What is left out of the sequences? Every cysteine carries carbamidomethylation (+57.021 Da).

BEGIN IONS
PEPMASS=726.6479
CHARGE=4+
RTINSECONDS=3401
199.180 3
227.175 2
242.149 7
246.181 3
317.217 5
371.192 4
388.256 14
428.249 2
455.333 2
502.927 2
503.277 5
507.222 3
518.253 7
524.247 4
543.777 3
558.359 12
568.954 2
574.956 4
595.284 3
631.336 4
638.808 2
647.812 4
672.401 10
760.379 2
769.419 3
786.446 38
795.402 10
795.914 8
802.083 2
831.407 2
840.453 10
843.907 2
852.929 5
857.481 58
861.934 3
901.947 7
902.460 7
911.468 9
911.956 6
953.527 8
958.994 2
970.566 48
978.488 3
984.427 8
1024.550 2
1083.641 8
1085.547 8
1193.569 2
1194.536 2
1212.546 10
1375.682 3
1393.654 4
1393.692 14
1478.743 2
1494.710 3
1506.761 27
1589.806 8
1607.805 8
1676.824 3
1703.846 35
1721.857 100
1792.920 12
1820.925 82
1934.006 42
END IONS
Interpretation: VKDFVASHDGHTVITNVLIANNGIAAVK
Match confidence: 0.99
Calculated monoisotopic mass: 2902.5665 Da; Mass error: -1.4 ppm; Matched intensity: 81%; Protein: Biotin carboxylase (SMACR_09567, A0A8S8ZG96); Taxon: Sordaria macrospora; Residues the ladder does not order: V1-H11, G23-I24, V27-K28
Assignments: 199.18 int(LI-CO), 227.18 int(LI), 242.15 int(GIA), 246.18 y2, 317.22 y3, 388.26 y4, 428.25 int(VITN), 502.93 b14+++, 558.36 y6, 638.81 b12-H2O++, 647.81 b12++, 672.40 y7, 769.42 y8-NH3, 786.45 y8, 795.40 b15-H2O++, 840.45 y9-NH3, 857.48 y9, 902.46 b17-NH3++, 958.99 b18-NH3++, 970.57 y10, 1083.64 y11, 1193.57 b11, 1375.68 b13-H2O, 1393.69 b13, 1506.76 b14, 1589.81 b15-H2O, 1607.81 b15, 1703.85 b16-H2O, 1721.86 b16, 1792.92 a17, 1820.93 b17, 1934.01 b18

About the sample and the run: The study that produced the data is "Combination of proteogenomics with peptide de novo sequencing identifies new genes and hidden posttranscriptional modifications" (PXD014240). Sample source (organism): Sordaria macrospora. Conditions of this sample: strain: R19027 (wild type); genotype: wild type; genome: PRJNA391581; material: mycelium; time: 7 days; medium: BMM liquid medium; method: trypsin digestion, pH 8. Cleaved with trypsin.